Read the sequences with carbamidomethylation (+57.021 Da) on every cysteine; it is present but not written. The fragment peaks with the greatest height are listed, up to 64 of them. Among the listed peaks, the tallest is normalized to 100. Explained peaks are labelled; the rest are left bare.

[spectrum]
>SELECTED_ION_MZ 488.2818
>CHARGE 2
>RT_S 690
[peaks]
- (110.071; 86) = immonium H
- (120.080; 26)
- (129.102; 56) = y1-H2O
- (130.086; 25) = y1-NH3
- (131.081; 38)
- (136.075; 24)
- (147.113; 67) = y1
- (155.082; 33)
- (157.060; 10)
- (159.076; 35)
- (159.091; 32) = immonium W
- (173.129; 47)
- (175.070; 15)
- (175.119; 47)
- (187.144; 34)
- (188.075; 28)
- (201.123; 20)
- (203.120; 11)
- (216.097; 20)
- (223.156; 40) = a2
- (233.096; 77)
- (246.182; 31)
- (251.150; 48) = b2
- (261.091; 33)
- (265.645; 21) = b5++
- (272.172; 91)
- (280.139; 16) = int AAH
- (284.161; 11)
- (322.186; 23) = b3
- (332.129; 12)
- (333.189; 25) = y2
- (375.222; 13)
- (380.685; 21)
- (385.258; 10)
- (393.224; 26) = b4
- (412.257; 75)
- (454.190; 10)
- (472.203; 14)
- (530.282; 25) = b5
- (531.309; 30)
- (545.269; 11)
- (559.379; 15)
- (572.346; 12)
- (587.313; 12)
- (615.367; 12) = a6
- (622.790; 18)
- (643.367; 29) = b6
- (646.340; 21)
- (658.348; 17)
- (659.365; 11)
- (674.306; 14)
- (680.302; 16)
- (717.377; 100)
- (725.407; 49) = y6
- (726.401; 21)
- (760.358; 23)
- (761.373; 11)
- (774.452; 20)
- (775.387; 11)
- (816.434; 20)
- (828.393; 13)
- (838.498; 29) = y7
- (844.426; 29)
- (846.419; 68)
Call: HLAAHLWK
Confidence: very strong
PTMs: none
Elemental formula: C47H70N14O9
Monoisotopic mass: 974.5450 Da
Error: +4.1 ppm
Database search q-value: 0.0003
Protein match: FERM, ARHGEF and pleckstrin domain-containing protein 1 (FARP1, Q9Y4F1)
Protein's organism: Homo sapiens

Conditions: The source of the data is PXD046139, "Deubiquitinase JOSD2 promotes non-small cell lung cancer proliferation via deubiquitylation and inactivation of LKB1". The sample analysed here came from Homo sapiens. The sample: material: cell lysate affinity pull-down. Digestion of the proteins employed trypsin. Fragmentation by HCD; spectra measured on Q Exactive Plus.